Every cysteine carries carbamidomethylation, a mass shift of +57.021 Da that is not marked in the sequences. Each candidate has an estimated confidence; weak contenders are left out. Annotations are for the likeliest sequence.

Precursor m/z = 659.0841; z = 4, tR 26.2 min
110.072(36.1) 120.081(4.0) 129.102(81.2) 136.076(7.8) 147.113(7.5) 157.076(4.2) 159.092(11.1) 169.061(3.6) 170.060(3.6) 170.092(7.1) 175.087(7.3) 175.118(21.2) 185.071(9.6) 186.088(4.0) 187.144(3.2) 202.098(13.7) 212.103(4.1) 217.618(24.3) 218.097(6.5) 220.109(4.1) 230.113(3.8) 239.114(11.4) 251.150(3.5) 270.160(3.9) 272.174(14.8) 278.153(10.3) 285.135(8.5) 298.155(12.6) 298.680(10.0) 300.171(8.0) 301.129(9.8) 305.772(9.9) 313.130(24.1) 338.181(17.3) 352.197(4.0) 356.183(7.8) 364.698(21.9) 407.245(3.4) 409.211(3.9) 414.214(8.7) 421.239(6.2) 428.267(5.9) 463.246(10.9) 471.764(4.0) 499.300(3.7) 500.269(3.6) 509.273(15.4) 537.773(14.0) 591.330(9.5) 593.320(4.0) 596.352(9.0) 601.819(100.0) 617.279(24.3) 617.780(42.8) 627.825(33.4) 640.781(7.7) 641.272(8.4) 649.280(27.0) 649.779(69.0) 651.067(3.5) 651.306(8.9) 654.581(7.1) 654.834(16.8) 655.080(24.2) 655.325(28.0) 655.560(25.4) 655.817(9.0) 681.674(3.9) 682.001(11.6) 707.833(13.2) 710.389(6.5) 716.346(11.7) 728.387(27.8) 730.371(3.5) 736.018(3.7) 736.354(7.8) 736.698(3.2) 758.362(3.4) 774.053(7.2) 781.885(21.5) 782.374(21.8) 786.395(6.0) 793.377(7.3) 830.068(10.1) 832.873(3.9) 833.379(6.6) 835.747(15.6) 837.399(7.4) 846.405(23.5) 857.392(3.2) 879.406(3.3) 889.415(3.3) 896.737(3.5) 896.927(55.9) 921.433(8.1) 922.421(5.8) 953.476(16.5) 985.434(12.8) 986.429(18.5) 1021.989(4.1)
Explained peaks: y1 = 147.113; y2 = 278.153; y10²⁺ = 601.819; y14²⁺ = 781.885; y15²⁺ = 846.405; y16²⁺ = 896.927; y17²⁺ = 953.476; y18²⁺ = 1021.989; y18³⁺ = 681.674; y19³⁺ = 736.018; y21³⁺ = 835.747; b3 = 428.267; b4 = 591.330; b5 = 728.387; b5²⁺ = 364.698; b6²⁺ = 421.239; b7²⁺ = 471.764; b12²⁺ = 716.346; y1-H2O = 129.102; y15-H2O²⁺ = 837.399; b2-NH3 = 298.155; b5-NH3²⁺ = 356.183; b7-NH3²⁺ = 463.246; b12-NH3²⁺ = 707.833; parent-H2O⁴⁺ = 654.581; parent-NH3⁴⁺ = 654.834; internal HLT = 352.197; internal IYH = 414.214; H immonium = 110.072; Y immonium = 136.076; W immonium = 159.092; parent-NH3⁴⁺+i = 655.080; parent-NH3⁴⁺+2i = 655.325; y19³⁺+i = 736.354
Interpretation: KWIYHLTEGSTDLRTEGRPDMK, probability 90%
Modified residues: none | Calculated mass: 2632.3068 Da | Mass error: +0.2 ppm | Explained intensity: 47% | Protein match: Apolipoprotein M (APOM, O95445) | Protein positions: 99-120 | Order not fixed by the main ion series: W2-I3, G9-D12, L13-D20

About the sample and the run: Sample from Homo sapiens. The study characterises the protein composition of HDL particles isolated from plasma of non-diabetic hemodialysis patients and compares it with HDL from healthy potential kidney donors. Label-free quantification identifies HDL proteins that are more or less abundant in hemodialysis patients. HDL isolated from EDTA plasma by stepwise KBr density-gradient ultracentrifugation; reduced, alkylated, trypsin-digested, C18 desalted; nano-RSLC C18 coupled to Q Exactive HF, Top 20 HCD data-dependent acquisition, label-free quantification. The sample: material: HDL from plasma; clinical group: healthy control (potential kidney donor). Protein cleavage by trypsin.